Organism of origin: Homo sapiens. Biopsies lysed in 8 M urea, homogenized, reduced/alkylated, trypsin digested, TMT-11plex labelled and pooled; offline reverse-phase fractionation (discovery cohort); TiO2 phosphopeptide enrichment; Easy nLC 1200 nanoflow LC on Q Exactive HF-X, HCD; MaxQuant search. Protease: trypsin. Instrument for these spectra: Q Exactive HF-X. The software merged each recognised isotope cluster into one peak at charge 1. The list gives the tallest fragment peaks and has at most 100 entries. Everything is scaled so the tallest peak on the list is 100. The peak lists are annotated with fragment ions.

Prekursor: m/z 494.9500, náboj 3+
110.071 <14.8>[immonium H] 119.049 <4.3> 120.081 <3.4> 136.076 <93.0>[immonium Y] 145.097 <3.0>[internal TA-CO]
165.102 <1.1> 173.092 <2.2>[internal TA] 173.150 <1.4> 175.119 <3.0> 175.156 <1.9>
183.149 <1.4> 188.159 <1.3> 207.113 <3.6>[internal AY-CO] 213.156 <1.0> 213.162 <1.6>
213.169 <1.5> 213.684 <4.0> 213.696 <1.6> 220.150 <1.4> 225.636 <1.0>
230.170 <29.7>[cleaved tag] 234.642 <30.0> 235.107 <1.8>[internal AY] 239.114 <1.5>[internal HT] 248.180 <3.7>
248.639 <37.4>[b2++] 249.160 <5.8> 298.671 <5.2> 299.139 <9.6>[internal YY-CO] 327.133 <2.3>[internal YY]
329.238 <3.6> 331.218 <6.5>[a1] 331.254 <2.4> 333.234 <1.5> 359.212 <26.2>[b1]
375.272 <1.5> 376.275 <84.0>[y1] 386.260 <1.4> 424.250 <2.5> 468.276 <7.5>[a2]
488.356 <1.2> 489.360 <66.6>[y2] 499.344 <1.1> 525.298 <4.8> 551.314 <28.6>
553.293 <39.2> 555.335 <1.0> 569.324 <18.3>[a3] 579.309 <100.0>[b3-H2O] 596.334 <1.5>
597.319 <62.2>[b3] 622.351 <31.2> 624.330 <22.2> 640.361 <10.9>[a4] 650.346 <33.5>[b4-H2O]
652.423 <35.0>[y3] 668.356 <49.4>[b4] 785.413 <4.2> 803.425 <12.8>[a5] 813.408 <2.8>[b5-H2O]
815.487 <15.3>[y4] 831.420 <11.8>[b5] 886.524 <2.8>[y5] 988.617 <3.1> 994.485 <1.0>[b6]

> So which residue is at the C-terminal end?
Lysine (K)

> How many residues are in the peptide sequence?
Residues: 8.

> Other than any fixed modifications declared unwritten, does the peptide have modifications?
Yes. Modification entry: a TMT 6/10/11-plex tag on the N-terminus and a TMT 6/10/11-plex tag on K8.

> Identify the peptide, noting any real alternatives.
[TMT6plex]-EHTAYYIK[TMT6plex]
Confidence in the match: 99%
Next best: n/a